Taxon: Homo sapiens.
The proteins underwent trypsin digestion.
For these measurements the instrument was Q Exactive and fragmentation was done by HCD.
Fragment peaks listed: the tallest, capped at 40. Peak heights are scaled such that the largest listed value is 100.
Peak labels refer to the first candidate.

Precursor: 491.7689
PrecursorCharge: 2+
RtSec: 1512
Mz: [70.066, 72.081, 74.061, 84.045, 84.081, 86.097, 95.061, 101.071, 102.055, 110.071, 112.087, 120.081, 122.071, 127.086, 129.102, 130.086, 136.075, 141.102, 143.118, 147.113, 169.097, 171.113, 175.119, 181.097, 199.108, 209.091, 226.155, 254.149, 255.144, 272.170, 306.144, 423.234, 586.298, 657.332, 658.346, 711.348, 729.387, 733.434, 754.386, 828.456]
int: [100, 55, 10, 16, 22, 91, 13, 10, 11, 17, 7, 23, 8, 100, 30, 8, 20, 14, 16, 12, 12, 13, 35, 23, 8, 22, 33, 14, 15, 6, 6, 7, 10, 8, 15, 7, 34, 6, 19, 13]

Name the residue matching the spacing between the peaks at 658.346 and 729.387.
Gap of 71.041 observed, consistent with residue mass 71.037 for alanine (A).

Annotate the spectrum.
y1 +R 175.119
y2 +P 272.170
y6 658.346
y7 +A 729.387
y8 +V 828.456
b2 +[Carbamidomethyl]-PV 254.149
y2-NH3 255.144
a1 127.086
a2 226.155
internal VA-CO 143.118
internal VA 171.113
imm. P 70.066
imm. V 72.081
imm. E-H2O 84.045
imm. L/I 86.097
imm. E 102.055
imm. R-NH3 112.087

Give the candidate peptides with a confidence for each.
[Carbamidomethyl]-PVAGSELPR
Estimated probability: 0.85
Close rivals: other (0.15)

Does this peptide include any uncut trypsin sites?
Missed sites: 0.

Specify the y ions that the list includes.
y1, y2, y6, y7 and y8.